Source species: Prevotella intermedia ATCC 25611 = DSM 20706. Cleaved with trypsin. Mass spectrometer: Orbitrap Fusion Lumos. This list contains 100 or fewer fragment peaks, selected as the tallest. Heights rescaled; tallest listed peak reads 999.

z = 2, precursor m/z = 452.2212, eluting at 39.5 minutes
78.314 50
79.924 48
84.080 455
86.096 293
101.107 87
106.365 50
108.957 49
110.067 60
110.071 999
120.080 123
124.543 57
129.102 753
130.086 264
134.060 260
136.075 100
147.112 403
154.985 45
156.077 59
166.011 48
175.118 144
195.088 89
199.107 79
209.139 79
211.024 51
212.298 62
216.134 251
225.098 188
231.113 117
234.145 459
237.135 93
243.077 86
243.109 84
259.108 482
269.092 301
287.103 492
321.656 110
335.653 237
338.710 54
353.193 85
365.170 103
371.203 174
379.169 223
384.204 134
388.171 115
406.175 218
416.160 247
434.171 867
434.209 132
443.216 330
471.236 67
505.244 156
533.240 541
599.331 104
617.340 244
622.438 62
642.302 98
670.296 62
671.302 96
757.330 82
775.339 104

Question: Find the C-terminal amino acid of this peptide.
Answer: The residue is lysine (K).

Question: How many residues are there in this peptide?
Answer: It contains 7 residues.

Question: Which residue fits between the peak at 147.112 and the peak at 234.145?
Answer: Gap of 87.033 observed, consistent with residue mass 87.032 for serine (S).

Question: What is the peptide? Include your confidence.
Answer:
* KEM(ox)QHSK, 95%

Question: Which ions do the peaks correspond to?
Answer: immonium H (110.071), y1-H2O (129.102), b4 (533.240), y2 (234.145), immonium K-NH3 (84.080), y1 (147.112), parent-H2O 2+ (443.216), y1-NH3 (130.086), y2-H2O (216.134), b5 2+ (335.653), b6 2+ (379.169), y3 (371.203), a4 (505.244), y6 2+ (388.171), y6 (775.339), a5 (642.302), a1 (101.107), y3-H2O (353.193), b6 (757.330), b5 (670.296)

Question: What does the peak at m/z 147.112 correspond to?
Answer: The signal at m/z 147.112 corresponds to y1, namely the last residue (K), charge 1+.

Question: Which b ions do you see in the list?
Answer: b4, b5 and b6.

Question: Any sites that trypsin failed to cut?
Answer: 1 found, after K1.